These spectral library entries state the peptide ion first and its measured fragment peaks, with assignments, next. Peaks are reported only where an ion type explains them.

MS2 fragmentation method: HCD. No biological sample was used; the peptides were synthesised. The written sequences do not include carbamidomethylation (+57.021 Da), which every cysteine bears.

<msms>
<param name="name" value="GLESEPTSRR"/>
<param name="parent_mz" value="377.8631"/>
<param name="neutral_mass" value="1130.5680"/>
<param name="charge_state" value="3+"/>
<mz>143.118 171.113 175.119 189.087 199.072 217.082 300.167 308.680 364.196 371.860 373.201 401.225 407.712 416.717 472.233 481.238 502.273 599.326 616.353</mz>
<intensity>0.466 0.105 0.040 0.019 0.020 0.020 0.059 0.219 0.022 0.011 0.031 0.011 0.015 0.369 0.309 1.000 0.015 0.056 0.036</intensity>
<ion>"a2" "b2" "y1" "int. TS" "int. ES-H2O" "int. ES" "y5-NH3 2+" "y5 2+" "y6-H2O 2+" "precursor-H2O 3+" "y6 2+" "y3-NH3" "y7-H2O 2+" "y7 2+" "y8-H2O 2+" "y8 2+" "y4-NH3" "y5-NH3" "y5"</ion>
</msms>
Chance of being right: 99%

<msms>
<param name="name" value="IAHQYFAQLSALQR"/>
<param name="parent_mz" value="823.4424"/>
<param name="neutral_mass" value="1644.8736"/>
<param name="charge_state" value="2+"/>
<mz>110.071 175.118 266.124 303.176 322.186 416.260 450.245 487.300 574.331 585.311 613.311 653.851 662.852 687.415 722.384 722.867 731.381 760.376 766.897 814.437 814.934 831.416 886.512 959.464 1033.577 1072.540 1159.593 1196.640 1212.613 1230.638 1307.672 1324.697 1343.701 1471.786</mz>
<intensity>0.020 0.030 0.048 0.046 0.185 0.036 0.182 0.057 0.121 0.020 0.159 0.022 0.031 0.077 0.017 0.025 1.000 0.095 0.108 0.141 0.293 0.062 0.161 0.064 0.241 0.093 0.054 0.284 0.017 0.029 0.016 0.219 0.045 0.028</intensity>
<ion>"imm(H)" "y1" "int. HQ" "y2" "b3" "y3" "b4" "y4" "y5" "a5" "b5" "y11-H2O 2+" "y11 2+" "y6" "y12-H2O 2+" "y12-NH3 2+" "y12 2+" "b6" "y13 2+" "precursor-H2O 2+" "precursor-NH3 2+" "b7" "y8" "b8" "y9" "b9" "b10" "y10" "b11-H2O" "b11" "y11-NH3" "y11" "b12" "b13"</ion>
</msms>
Chance of being right: 99%

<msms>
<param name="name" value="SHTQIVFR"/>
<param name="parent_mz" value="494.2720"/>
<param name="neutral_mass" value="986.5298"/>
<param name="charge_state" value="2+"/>
<mz>110.071 120.081 158.092 175.119 197.103 207.088 212.103 225.098 230.114 239.114 305.161 308.135 322.187 326.146 343.198 404.229 421.256 436.193 441.751 450.756 454.201 485.267 534.340 549.280 567.290 645.375 648.346 662.399 666.358 745.436 763.446</mz>
<intensity>0.091 0.014 0.017 0.102 0.148 0.052 0.011 1.000 0.041 0.033 0.050 0.056 0.048 0.101 0.048 0.025 0.091 0.020 0.236 0.140 0.027 0.286 0.119 0.012 0.022 0.045 0.012 0.310 0.010 0.146 0.773</intensity>
<ion>"imm(H)" "imm(F)" "y1-NH3" "y1" "a2" "b2-H2O" "int. TQ-H2O" "b2" "int. TQ" "int. HT" "y2-NH3" "b3-H2O" "y2" "b3" "int. TQI" "y3-NH3" "y3" "b4-H2O" "y7-H2O 2+" "y7 2+" "b4" "precursor-H2O 2+" "y4" "b5-H2O" "b5" "y5-NH3" "b6-H2O" "y5" "b6" "y6-H2O" "y6"</ion>
</msms>
Chance of being right: 99%

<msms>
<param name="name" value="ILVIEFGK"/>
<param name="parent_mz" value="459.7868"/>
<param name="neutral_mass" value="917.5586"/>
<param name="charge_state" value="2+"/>
<mz>120.081 129.102 130.086 147.113 185.165 186.124 199.181 204.134 213.160 215.138 227.175 243.135 326.244 342.202 351.203 390.204 455.289 462.233 480.246 489.273 593.330 692.397 805.477</mz>
<intensity>0.442 0.222 0.103 0.268 0.189 0.056 1.000 0.247 0.301 0.040 0.518 0.084 0.063 0.240 0.638 0.050 0.033 0.167 0.327 0.054 0.453 0.919 0.320</intensity>
<ion>"imm(F)" "y1-H2O" "y1-NH3" "y1" "int. LV-CO" "y2-H2O" "a2" "y2" "int. LV" "int. IE-CO" "b2" "int. IE" "b3" "int. VIE" "y3" "int. IEF" "int. LVIE" "y4-H2O" "y4" "int. VIEF" "y5" "y6" "y7"</ion>
</msms>
Chance of being right: 99%

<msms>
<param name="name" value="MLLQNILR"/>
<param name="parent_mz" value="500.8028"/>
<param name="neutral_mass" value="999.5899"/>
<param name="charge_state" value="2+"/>
<mz>104.053 175.119 199.181 217.137 227.176 242.150 245.132 288.203 322.197 356.191 358.216 370.225 378.740 401.286 435.283 492.290 515.330 583.290 626.360 643.388 739.448 756.473 869.557</mz>
<intensity>0.083 0.087 0.040 0.792 0.041 0.060 0.478 0.080 0.025 0.010 0.066 0.032 0.172 0.057 0.050 0.025 0.264 0.011 0.039 0.503 0.036 1.000 0.193</intensity>
<ion>"imm(M)" "y1" "int. LL-CO" "a2" "int. LL" "int. LQ" "b2" "y2" "y5 2+" "int. LQN" "b3" "y6-NH3 2+" "y6 2+" "y3" "y7 2+" "precursor-NH3 2+" "y4" "b5-NH3" "y5-NH3" "y5" "y6-NH3" "y6" "y7"</ion>
</msms>
Chance of being right: 99%

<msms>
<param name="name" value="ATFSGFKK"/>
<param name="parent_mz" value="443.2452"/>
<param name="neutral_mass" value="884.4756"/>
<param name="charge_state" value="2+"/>
<mz>120.081 129.103 130.087 145.097 147.113 155.082 173.092 207.113 221.129 231.113 235.108 249.124 257.197 258.178 274.119 274.664 275.208 276.172 283.669 292.130 302.150 333.192 336.155 348.198 357.203 398.722 407.727 420.225 422.276 434.240 439.195 461.288 479.298 548.322 549.309 566.331 593.272 695.389 713.399 796.438 814.448</mz>
<intensity>0.933 0.694 0.089 0.695 0.143 0.079 0.480 0.097 0.392 0.063 0.103 0.090 0.071 0.020 0.086 0.016 0.300 0.166 0.026 0.136 0.121 0.041 0.016 0.042 0.279 0.090 0.207 0.044 0.078 0.067 0.062 0.017 0.334 0.062 0.023 1.000 0.014 0.070 0.856 0.013 0.119</intensity>
<ion>"imm(F)" "y1-H2O" "y1-NH3" "a2" "y1" "b2-H2O" "b2" "int. FS-CO" "int. TF-CO" "int. TF-H2O" "int. FS" "int. TF" "y2-H2O" "y2-NH3" "int. FSG-H2O" "y5-H2O 2+" "y2" "int. FK" "y5 2+" "int. FSG" "b3-H2O" "int. GFK" "int. TFS" "y6-H2O 2+" "y6 2+" "y7-H2O 2+" "y7 2+" "int. SGFK" "y3" "precursor-H2O 2+" "int. FSGF" "y4-H2O" "y4" "y5-H2O" "y5-NH3" "y5" "b6-H2O" "y6-H2O" "y6" "y7-H2O" "y7"</ion>
</msms>
Chance of being right: 99%